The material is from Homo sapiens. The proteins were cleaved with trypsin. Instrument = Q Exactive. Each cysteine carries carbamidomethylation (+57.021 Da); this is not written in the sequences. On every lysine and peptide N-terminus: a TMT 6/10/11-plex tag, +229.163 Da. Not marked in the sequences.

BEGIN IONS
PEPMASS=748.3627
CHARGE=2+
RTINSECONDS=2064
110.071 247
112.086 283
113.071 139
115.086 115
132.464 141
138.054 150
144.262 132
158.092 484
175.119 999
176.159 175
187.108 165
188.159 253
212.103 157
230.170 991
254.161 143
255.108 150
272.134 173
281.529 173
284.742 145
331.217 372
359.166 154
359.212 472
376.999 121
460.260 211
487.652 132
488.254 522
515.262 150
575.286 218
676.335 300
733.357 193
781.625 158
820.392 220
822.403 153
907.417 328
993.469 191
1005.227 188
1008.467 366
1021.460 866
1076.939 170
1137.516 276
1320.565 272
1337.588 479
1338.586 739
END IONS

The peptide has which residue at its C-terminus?
Arginine, written R.

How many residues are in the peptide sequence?
Number of residues: 12.

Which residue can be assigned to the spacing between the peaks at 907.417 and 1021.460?
The residue matching the gap of 114.043 is asparagine (N), residue mass 114.043.

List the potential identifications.
EESTSSGNVSNR (0.99)

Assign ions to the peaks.
y1 (175.12), y7 (733.36), y8 (820.39), y10 (1008.47), y11 (1137.52), b1 (359.21), b2 (488.25), b3 (575.29), b4 (676.34), b7 (907.42), b8 (1021.46), y1-17 (158.09), y2-17 (272.13), y3-17 (359.17), a1 (331.22), a2 (460.26), a8 (993.47), internal-VS (187.11), imm R-17 (112.09), intact tag (230.17)

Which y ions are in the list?
y1, y7, y8, y10 and y11.

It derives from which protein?
Transcription elongation factor A protein 1 (TCEA1, P23193), residues 105 to 116.

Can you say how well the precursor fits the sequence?
theoretical_mz=748.3629; error=-0.3 ppm.

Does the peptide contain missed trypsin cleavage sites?
The peptide contains none.